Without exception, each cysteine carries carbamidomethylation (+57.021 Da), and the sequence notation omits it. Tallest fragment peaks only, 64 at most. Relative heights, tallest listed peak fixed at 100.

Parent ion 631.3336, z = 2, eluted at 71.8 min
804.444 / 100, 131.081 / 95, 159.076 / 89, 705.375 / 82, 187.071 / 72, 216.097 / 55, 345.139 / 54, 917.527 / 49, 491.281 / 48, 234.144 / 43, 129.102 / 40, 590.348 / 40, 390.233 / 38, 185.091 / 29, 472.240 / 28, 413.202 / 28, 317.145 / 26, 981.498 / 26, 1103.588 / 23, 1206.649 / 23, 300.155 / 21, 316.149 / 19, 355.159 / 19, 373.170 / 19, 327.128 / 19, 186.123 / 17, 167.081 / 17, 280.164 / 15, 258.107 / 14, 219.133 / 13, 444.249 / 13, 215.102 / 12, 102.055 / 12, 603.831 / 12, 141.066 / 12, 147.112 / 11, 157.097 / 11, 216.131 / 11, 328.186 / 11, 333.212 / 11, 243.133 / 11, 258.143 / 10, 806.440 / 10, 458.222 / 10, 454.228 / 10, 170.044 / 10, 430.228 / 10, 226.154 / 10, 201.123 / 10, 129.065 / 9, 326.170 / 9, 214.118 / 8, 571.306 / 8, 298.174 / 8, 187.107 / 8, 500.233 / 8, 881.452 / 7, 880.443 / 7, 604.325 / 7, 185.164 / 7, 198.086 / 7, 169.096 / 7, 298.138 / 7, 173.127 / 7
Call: SAGEIVDVTGVSK, probability 99%
Formula: C53H92N14O21
Monoisotopic mass: 1260.6561 Da
Matched intensity: 76%
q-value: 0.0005
Ion assignments:
102.055: imm. E
129.065: internal AG
129.102: y1-H2O
131.081: a2
141.066: b2-H2O
147.112: y1
157.097: internal GV
159.076: b2
169.096: internal VS-H2O
173.127: internal VT-CO
187.071: internal GE
187.107: internal VS
198.086: b3-H2O
201.123: internal VT
215.102: internal VD
216.097: b3
216.131: y2-H2O
234.144: y2
243.133: internal EI
258.107: internal AGE
258.143: internal VTG
298.138: internal DVT-H2O
300.155: internal GEI
316.149: internal DVT
317.145: a4
327.128: b4-H2O
328.186: internal IVD
333.212: y3
345.139: b4
373.170: internal DVTG
390.233: y4
430.228: a5
458.222: b5
491.281: y5
590.348: y6
705.375: y7
804.444: y8
917.527: y9
1103.588: y11

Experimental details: Sample: Bacillus subtilis subsp. subtilis str. 168. The enzyme used for digestion was trypsin. Note that fragmentation was by HCD.